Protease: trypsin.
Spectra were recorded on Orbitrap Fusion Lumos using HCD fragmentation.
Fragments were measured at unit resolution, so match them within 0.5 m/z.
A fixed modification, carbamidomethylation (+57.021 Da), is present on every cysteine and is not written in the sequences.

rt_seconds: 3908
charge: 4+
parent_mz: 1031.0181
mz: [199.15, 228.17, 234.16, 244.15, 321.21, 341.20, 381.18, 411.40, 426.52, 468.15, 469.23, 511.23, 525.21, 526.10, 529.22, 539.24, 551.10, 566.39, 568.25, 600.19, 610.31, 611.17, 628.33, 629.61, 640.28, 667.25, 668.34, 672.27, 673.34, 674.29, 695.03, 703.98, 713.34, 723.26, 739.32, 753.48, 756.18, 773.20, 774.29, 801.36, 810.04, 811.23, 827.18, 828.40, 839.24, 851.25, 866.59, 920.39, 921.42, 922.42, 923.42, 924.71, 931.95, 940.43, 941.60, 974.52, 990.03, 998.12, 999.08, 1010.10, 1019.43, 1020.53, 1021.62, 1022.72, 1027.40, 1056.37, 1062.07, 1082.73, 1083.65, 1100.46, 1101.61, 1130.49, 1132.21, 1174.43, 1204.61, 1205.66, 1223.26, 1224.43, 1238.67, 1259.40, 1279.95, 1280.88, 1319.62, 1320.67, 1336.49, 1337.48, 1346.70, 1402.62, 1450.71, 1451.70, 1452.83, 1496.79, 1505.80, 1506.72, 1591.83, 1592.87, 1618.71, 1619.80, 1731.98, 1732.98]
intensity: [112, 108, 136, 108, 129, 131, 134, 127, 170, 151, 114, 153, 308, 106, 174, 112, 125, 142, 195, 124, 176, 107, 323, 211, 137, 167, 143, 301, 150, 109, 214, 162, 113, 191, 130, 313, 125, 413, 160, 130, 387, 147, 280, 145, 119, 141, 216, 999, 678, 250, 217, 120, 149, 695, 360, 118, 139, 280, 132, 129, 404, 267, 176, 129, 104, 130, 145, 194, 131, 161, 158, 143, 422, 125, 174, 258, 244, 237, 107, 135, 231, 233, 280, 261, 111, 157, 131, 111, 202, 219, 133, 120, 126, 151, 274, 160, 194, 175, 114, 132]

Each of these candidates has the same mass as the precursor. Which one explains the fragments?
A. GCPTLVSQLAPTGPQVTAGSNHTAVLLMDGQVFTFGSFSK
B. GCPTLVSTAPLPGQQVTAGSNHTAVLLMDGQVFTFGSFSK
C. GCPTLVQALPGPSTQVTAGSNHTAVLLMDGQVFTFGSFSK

Best fit: C
b and y ions matched: 20 for A, 19 for B and 23 for C.

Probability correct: 99%
Peaks accounted for: {"y2 +SK": 234.16, "y3 +F": 381.18, "y4 +S": 468.15, "y5 +G": 525.21, "y6 +F": 672.27, "y7 +T": 773.20, "y8 +F": 920.39, "y9 +V": 1019.43, "y11 +GQ": 1204.61, "y12 +D": 1319.62, "y13 +M": 1450.71, "y18(2+)": 974.52, "y20(2+) +NH": 1100.46, "b5": 529.22, "b6 +V": 628.33, "b9 +QAL": 940.43, "b25(2+)": 1223.26, "y10-17": 1130.49, "b7-17": 739.32, "b21-18(2+) or y29(3+)": 1010.10, "y5 iso1": 526.10, "y6 iso1": 673.34, "y7 iso1": 774.29, "y8 iso1": 921.42, "b9 iso1": 941.60, "y9 iso1": 1020.53, "y12 iso1": 1320.67, "y13 iso1": 1451.70}